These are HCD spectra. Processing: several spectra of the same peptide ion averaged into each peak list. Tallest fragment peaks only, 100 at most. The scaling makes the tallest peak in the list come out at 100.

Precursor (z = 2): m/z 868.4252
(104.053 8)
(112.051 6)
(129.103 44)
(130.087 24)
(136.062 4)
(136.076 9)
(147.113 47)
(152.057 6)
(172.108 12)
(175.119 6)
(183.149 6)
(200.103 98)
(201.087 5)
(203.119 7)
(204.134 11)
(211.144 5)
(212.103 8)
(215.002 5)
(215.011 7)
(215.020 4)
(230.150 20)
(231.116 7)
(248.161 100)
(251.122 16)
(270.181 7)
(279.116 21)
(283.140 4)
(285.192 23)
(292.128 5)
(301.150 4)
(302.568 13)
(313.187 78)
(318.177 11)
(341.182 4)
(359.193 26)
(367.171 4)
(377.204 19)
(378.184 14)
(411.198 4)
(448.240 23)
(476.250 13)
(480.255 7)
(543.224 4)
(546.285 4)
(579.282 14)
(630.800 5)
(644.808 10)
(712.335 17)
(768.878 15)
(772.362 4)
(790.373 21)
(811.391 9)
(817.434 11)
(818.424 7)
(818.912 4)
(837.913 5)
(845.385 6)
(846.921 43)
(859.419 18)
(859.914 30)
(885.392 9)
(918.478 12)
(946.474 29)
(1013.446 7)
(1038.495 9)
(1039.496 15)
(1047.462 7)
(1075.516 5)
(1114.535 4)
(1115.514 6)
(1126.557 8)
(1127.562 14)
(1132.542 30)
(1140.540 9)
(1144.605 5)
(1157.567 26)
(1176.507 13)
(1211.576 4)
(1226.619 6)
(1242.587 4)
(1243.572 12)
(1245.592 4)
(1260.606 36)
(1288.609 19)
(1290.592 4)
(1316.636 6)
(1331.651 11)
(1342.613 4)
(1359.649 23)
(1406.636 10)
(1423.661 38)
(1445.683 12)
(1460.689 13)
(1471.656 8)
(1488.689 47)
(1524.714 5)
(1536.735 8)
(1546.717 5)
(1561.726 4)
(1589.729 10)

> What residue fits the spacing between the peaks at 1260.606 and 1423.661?
The peaks are 163.055 apart, matching tyrosine (Y) with residue mass 163.063.

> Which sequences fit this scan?
[Carbamyl]-GVIYQGREPNMAETK - 0.99

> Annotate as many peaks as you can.
mz,ion
104.053,immonium M
129.103,y1-H2O
130.087,y1-NH3
136.076,immonium Y
147.113,y1
172.108,a2
200.103,b2
201.087,internal AE
212.103,internal PN
230.150,y2-H2O
248.161,y2
285.192,a3
292.128,internal YQ
313.187,b3
359.193,y3-H2O
377.204,y3
448.240,y4
476.250,b4
543.224,internal PNMAE
579.282,y5
630.800,y11++
644.808,b11++
712.335,y12++
768.878,y13++
772.362,y7-H2O
790.373,y7
817.434,b7
818.424,b7 M+1
859.419,parent-H2O++
859.914,parent-NH3++
918.478,a8
946.474,b8
1075.516,y9
1114.535,y10-H2O
1115.514,y10-NH3
1132.542,y10
1140.540,b10-NH3
1157.567,b10
1242.587,y11-H2O
1243.572,y11-NH3
1260.606,y11
1288.609,b11
1331.651,a12
1342.613,b12-NH3
1359.649,b12
1406.636,y12-NH3
1423.661,y12
1460.689,a13
1471.656,b13-NH3
1488.689,b13
1536.735,y13
1561.726,a14
1589.729,b14